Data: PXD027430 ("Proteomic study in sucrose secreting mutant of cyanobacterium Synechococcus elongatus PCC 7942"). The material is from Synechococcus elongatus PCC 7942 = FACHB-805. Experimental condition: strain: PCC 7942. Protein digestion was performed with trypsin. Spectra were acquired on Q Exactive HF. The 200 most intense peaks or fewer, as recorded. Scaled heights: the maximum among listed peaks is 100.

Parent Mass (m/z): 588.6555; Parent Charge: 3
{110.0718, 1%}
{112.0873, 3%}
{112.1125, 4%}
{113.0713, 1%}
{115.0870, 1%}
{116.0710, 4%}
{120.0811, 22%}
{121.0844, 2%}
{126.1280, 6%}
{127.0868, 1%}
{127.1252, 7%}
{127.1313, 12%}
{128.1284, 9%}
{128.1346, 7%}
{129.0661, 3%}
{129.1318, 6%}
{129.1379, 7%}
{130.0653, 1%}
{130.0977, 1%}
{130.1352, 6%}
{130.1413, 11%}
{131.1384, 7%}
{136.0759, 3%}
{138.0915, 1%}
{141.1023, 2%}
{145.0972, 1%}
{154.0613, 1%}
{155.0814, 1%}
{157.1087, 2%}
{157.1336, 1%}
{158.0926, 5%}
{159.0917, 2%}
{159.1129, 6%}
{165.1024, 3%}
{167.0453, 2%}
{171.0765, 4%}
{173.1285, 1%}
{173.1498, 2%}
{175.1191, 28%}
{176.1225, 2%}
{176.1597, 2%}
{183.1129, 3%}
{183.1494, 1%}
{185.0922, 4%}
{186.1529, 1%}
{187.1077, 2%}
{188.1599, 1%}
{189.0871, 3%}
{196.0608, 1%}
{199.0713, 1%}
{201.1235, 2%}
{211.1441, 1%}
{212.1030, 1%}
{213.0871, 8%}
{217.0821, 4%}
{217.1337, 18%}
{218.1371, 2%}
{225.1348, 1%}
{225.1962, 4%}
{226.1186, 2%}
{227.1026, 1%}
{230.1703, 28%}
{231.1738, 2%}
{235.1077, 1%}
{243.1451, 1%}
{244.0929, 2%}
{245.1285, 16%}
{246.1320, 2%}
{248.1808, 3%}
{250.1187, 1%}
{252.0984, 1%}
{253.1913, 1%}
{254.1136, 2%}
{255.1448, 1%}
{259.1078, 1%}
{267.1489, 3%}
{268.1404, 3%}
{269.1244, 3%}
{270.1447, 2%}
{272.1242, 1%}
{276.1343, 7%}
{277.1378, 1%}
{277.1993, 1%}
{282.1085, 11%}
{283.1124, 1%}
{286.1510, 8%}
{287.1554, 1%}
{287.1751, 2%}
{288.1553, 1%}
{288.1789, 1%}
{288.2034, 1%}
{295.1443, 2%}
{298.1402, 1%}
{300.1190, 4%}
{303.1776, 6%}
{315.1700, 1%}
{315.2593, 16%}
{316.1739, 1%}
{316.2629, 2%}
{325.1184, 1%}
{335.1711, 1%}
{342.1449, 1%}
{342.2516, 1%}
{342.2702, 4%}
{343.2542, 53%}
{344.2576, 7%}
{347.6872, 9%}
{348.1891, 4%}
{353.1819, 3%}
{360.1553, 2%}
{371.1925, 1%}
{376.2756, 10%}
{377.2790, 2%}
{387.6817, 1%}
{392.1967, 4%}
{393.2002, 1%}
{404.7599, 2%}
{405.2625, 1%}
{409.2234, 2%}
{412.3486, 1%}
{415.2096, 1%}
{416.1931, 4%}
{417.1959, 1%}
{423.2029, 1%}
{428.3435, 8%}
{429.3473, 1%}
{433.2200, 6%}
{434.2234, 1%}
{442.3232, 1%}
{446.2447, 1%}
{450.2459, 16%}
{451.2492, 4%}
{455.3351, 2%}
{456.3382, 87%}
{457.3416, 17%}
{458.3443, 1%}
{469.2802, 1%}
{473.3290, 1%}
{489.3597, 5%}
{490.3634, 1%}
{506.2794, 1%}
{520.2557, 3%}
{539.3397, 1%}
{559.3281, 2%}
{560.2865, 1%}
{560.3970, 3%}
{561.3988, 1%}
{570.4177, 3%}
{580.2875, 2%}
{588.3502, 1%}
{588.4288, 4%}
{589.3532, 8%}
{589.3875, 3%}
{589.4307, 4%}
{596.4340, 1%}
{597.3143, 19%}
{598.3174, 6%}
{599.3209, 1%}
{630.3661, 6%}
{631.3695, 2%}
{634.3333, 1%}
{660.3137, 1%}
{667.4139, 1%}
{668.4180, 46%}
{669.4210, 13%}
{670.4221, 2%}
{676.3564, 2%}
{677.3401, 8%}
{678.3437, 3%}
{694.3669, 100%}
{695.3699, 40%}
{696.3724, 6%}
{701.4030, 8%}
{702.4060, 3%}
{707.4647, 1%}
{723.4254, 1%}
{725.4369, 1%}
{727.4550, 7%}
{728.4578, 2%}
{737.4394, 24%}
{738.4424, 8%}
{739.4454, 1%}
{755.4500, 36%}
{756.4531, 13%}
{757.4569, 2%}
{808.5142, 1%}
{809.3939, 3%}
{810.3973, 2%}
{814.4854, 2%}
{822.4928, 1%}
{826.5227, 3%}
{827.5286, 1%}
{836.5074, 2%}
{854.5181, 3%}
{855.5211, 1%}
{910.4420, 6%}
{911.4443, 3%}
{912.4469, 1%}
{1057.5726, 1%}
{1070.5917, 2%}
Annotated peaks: 112.09 [Imm-R-NH3], 120.08 [Imm-F], 121.08 [Imm-F isotope], 126.13 [tag reporter], 127.13 [tag reporter], 127.13 [tag reporter], 128.13 [tag reporter], 128.13 [tag reporter], 129.13 [tag reporter], 129.14 [tag reporter], 130.14 [tag reporter], 130.14 [tag reporter], 131.14 [tag reporter], 157.11 [y1-H2O+], 158.09 [y1-NH3+], 159.11 [int SV-CO], 173.13 [int VT-CO], 175.12 [y1+], 176.12 [y1+ isotope], 183.11 [int VT-H2O], 183.15 [int IP-CO], 185.09 [int PD-CO], 187.11 [int SV], 189.09 [int TD-CO], 199.07 [int TD-H2O], 201.12 [int VT], 211.14 [int IP], 213.09 [int PD], 217.08 [int TD], 217.13 [int PF-CO], 218.14 [int PF-CO isotope], 230.17 [intact tag], 231.17 [intact tag isotope], 245.13 [int PF], 246.13 [int PF isotope], 267.15 [int FF-CO], 270.14 [int SVT-H2O], 276.13 [int FQ], 277.14 [int FQ isotope], 282.11 [int PDS-H2O], 283.11 [int PDS-H2O isotope], 286.15 [y2-NH3+], 287.16 [y2-NH3+ isotope], 288.16 [int SVT], 295.14 [int FF], 300.12 [int PDS], 303.18 [y2+], 315.26 [a1+], 316.26 [a1+ isotope], 343.25 [b1+], 344.26 [b1+ isotope], 347.69 [y5++], 348.19 [y5++ isotope], 360.16 [int DPF], 392.20 [int PFF], 393.20 [int PFF isotope], 423.20 [int FFQ], 428.34 [a2+], 429.35 [a2+ isotope], 433.22 [y3-NH3+], 434.22 [y3-NH3+ isotope], 450.25 [y3+], 451.25 [y3+ isotope], 456.34 [b2+], 457.34 [b2+ isotope], 458.34 [b2+ 2nd isotope], 520.26 [int PFFQ], 580.29 [y4-NH3+], 597.31 [y4+], 598.32 [y4+ isotope], 599.32 [y4+ 2nd isotope], 668.42 [b4+], 669.42 [b4+ isotope], 670.42 [b4+ 2nd isotope], 677.34 [y5-NH3+], 678.34 [y5-NH3+ isotope], 694.37 [y5+], 695.37 [y5+ isotope], 696.37 [y5+ 2nd isotope], 727.46 [a5+], 728.46 [a5+ isotope], 737.44 [b5-H2O+], 738.44 [b5-H2O+ isotope], 739.45 [b5-H2O+ 2nd isotope], 755.45 [b5+], 756.45 [b5+ isotope], 757.46 [b5+ 2nd isotope], 809.39 [y6+], 810.40 [y6+ isotope], 826.52 [a6+], 827.53 [a6+ isotope], 836.51 [b6-H2O+], 854.52 [b6+], 855.52 [b6+ isotope], 910.44 [y7+], 911.44 [y7+ isotope], 912.45 [y7+ 2nd isotope], 1070.59 [b8+]
Best hit: (tmt)-IIPDSVTDPFFQR [confident, 99%]
Calculated mass: 1762.9457 Da
Precursor mass error: -0.6 ppm
Share of listed intensity explained: 82%
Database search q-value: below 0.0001
Residues whose order the peaks leave open: P3-D4